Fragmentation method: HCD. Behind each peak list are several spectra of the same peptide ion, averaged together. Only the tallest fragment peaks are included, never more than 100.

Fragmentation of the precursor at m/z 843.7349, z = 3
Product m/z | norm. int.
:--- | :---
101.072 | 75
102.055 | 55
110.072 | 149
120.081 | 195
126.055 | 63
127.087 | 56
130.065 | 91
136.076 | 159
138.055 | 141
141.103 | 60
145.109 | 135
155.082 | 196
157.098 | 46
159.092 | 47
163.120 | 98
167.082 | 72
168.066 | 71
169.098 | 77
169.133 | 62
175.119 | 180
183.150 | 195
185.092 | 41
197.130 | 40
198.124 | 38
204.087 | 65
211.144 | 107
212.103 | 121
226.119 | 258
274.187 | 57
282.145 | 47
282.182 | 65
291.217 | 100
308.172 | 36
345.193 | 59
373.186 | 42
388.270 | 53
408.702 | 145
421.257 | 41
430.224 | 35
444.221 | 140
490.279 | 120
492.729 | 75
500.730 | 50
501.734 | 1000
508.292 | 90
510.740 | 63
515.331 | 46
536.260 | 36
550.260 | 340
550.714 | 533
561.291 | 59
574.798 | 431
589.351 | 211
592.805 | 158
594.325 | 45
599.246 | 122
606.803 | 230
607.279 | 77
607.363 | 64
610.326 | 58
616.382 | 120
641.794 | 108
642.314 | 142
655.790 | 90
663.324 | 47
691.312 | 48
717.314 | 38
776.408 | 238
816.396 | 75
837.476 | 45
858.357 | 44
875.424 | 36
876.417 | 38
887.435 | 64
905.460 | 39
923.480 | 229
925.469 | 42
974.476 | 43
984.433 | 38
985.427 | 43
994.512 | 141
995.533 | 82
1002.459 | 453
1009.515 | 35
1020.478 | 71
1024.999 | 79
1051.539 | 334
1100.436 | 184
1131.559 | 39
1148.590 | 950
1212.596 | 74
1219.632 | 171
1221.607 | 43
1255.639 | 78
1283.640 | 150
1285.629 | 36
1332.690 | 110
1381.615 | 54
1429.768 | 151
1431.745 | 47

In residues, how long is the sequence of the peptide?
20 residues in total.

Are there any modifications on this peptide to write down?
Yes. Present: an iTRAQ 4-plex tag on the N-terminus, phosphorylation on S5 and carbamidomethylation on C15.

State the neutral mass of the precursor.
Using (m/z − 1.00728) × 3, the mass is 2528.183 Da.

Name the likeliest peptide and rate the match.
(itraq4)-MERWS(ph)ADPLAPGAFC(cam)TQIVR (almost certain, 99%)

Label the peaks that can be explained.
immonium Q (101.072) | immonium E (102.055) | immonium F (120.081) | int(PG-CO) (127.087) | int(AP-CO) (141.103) | intact tag (145.109) | int(PG) (155.082) | immonium W (159.092) | int(AP) (169.098) | y(1)+ (175.119) | int(PL-CO) (183.150) | int(PL) (211.144) | int(APG) (226.119) | y(2)+ (274.187) | int(PLA) (282.182) | int(PGAF) (373.186) | b(5)-H3PO4++ (408.702) | b(6)-H3PO4++ (444.221) | b(7)-H3PO4++ (501.734) | y(4)+ (515.331) | b(8)-H3PO4++ (550.260) | b(7)++ (550.714) | b(3)+ (561.291) | y(10)++ (574.798) | b(8)++ (599.246) | b(9)-H3PO4++ (606.803) | y(11)++ (610.326) | y(5)+ (616.382) | b(10)-H3PO4++ (642.314) | b(9)++ (655.790) | b(10)++ (691.312) | y(6)+ (776.408) | b(5)-H3PO4+ (816.396) | b(6)-H3PO4+ (887.435) | y(7)-H2O+ (905.460) | y(7)+ (923.480) | b(6)+ (985.427) | y(8)+ (994.512) | b(7)-H3PO4+ (1002.459) | y(9)+ (1051.539) | b(7)+ (1100.436) | y(10)-NH3+ (1131.559) | y(10)+ (1148.590) | b(9)-H3PO4+ (1212.596) | y(11)+ (1219.632) | b(10)-H3PO4+ (1283.640) | y(12)+ (1332.690) | b(10)+ (1381.615) | y(13)+ (1429.768)